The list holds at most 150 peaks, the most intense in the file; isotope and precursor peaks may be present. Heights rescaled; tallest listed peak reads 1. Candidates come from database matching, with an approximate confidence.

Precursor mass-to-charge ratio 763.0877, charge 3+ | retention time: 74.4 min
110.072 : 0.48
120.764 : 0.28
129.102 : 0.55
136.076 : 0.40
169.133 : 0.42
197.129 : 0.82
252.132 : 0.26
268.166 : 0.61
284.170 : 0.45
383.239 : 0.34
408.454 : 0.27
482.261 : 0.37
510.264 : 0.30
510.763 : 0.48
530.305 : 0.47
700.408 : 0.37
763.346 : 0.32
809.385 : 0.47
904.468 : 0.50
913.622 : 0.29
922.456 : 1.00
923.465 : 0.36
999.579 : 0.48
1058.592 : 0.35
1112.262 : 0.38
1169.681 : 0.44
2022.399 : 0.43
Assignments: 110.072 imm. H, 129.102 y1-H2O, 136.076 imm. Y, 169.133 int(PV-CO), 197.129 int(PV), 268.166 int(PVA), 284.170 y2, 383.239 y3, 482.261 int(PVAVD), 510.264 b9++, 530.305 y4, 700.408 y6, 809.385 b7, 904.468 b8-H2O, 922.456 b8, 923.465 b8 iso1, 999.579 y9, 1169.681 y11
Putative peptide: [Formyl]-YGYKPTAIPVAVDALAVFVHK
Match confidence: 35%
Observed mass: 2286.241 Da

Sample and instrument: The digest was prepared with trypsin.